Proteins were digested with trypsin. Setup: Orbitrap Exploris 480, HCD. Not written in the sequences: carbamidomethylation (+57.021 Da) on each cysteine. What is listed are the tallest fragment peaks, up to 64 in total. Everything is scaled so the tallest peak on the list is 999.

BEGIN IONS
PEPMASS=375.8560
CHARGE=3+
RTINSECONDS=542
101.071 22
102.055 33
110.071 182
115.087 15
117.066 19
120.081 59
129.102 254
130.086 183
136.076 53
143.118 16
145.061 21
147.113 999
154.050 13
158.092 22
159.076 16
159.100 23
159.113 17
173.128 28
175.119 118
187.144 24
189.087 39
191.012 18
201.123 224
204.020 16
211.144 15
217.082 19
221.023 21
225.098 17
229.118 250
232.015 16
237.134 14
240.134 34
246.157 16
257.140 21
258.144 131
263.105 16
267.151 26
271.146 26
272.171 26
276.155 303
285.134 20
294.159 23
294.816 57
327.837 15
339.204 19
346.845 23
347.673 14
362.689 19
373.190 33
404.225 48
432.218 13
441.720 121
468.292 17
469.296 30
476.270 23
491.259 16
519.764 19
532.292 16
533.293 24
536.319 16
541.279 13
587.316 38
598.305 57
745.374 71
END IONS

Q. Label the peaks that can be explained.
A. 175.119 y1; 404.225 y3; 541.279 y4; 271.146 y4^2; 598.305 y5; 745.374 y6; 373.190 y6^2; 441.720 y7^2; 294.816 y7^3; 491.259 y8^2; 327.837 y8^3; 519.764 y9^2; 346.845 y9^3; 145.061 b2; 158.092 y1-NH3; 117.066 a2; 101.071 imm Q; 110.071 imm H; 120.081 imm F

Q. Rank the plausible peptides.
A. SGVHFGHQTR
Confidence in the match: 99%